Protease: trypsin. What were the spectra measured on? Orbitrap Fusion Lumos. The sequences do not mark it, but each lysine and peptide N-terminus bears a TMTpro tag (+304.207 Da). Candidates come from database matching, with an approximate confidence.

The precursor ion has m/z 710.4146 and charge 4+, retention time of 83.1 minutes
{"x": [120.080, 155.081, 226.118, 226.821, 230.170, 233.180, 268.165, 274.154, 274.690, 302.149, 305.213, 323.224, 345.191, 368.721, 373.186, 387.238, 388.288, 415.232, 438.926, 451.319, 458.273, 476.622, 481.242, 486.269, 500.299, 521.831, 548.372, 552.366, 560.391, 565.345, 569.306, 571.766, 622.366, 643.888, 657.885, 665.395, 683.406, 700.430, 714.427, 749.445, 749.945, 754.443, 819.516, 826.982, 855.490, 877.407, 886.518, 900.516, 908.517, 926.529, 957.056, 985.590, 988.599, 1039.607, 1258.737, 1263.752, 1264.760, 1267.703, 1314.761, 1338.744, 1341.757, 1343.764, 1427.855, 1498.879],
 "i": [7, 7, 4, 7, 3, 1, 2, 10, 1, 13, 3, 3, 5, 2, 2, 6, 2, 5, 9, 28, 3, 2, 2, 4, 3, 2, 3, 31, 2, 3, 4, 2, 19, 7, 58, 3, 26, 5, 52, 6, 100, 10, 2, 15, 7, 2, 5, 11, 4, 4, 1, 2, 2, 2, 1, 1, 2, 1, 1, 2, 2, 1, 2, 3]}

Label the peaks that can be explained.
mz,ion
451.319,y1 +K
552.366,y2 +T
683.406,y3 +M
754.443,y4 +A
855.490,y5 +T
926.529,y6 +A
1039.607,y7 +I
521.831,b4²⁺
565.345,b5²⁺ +S
622.366,b6²⁺ +N
1314.761,b7 +A
657.885,b7²⁺
1427.855,b8 +I
714.427,b8²⁺
1498.879,b9 +A
749.945,b9²⁺
826.982,b11²⁺ +PG
900.516,b12²⁺ +F
957.056,b13²⁺ +I
665.395,y3-H2O
368.721,y4-H2O²⁺
908.517,y6-H2O
155.081,PG internal
226.118,APG internal
302.149,PGF internal
373.186,APGF internal
415.232,PGFI internal
486.269,PGFIA internal
120.080,immonium F
305.213,whole tag

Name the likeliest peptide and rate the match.
KGFTSNAIAPGFIATAMTK
Conf.: 99%